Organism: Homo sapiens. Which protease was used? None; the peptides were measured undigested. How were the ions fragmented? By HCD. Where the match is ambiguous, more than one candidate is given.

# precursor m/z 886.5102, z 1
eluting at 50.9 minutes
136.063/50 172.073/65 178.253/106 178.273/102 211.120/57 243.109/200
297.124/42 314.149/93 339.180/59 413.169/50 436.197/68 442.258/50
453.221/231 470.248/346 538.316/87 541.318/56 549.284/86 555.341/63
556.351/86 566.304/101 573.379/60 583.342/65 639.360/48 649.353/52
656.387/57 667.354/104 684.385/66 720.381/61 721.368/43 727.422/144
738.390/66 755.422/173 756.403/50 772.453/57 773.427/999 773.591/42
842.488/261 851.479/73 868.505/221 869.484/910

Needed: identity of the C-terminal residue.
That is leucine or isoleucine (L/I).

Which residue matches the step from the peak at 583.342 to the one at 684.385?
Peak-to-peak difference 101.043; matches threonine (T), residue mass 101.048.

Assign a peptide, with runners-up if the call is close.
{"NGAARLTAL": 0.99}

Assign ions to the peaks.
869.484: prec-NH3; 470.248: b5; 453.221: b5-NH3; 868.505: prec-H2O; 243.109: b3; 755.422: b8; 727.422: a8; 667.354: b7-NH3; 566.304: b6-NH3; 314.149: b4; 556.351: y5-NH3; 738.390: b8-NH3; 684.385: b7; 583.342: b6; 172.073: b2; 555.341: a6; 573.379: y5; 772.453: y8; 656.387: a7; 442.258: a5; 297.124: b4-NH3

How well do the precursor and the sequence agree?
The theoretical value, m/z 886.5105, yields a relative error of -0.3 ppm.

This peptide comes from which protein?
TGF-beta receptor type-1 (TGFBR1, P36897), residues 478 to 486; it is shared, with other genes numbering 2.

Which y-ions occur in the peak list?
y5 and y8.